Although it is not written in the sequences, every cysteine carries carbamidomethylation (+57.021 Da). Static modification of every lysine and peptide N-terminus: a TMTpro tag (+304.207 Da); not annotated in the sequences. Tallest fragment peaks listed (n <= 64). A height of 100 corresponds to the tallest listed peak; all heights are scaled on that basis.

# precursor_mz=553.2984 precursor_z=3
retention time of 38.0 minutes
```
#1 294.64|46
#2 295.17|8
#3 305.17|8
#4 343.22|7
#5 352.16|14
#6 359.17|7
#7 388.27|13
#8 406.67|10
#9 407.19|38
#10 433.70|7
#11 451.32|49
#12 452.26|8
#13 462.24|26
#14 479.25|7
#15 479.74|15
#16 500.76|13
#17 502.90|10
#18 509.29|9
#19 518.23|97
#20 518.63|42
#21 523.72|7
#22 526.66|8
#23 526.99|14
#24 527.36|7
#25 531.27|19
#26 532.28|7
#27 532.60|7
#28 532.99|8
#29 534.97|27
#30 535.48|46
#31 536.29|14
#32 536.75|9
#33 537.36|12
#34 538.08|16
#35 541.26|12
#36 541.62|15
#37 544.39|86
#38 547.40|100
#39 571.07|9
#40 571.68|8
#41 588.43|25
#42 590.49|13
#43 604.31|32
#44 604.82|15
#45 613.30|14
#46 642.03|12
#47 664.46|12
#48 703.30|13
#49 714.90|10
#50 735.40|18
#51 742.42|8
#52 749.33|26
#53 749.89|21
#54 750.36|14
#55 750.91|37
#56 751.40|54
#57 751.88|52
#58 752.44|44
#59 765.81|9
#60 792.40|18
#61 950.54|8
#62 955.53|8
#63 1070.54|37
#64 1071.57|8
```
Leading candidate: ASGGSAGYDHK, very high, 99%
PTMs: only the fixed ones | Chemical formula: C59[13C]14H114N16[15N]4O23 | Calculated monoisotopic mass: 1656.8717 Da | Share of listed intensity explained: 33% | Bonds covered: 8 of 10 | Specificity: one end was not made by the enzyme | Order taken from the database: S2-G4
Labelled peaks:
ion	m/z
y2 2+	294.64
b6-H2O 2+	359.17
y4 2+	433.70
y1	451.32
y1 isotope	452.26
y5 2+	462.24
b9-H2O 2+	526.99
y7 2+	541.62
parent-H2O 3+	547.40
y2	588.43
b10 2+	604.31
y10 2+	642.03
b5	664.46
y3	703.30
b6	735.40
b7	792.40
b8	955.53
b9	1070.54
b9 isotope	1071.57

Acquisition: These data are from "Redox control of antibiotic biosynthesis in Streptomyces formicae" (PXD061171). The sample was obtained from Streptomyces formicae. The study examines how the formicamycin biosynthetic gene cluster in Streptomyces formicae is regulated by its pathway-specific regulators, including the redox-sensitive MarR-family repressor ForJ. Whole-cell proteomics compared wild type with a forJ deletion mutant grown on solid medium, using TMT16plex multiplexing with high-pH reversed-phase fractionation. Conditions of this sample: material: whole-cell biomass; medium: SFM agar; time: 5 days growth. The proteins had been digested by trypsin. The fragmentation method was CID, and the measurements were made on Orbitrap Eclipse. Fragment masses are of low resolution, good to about 0.5 m/z.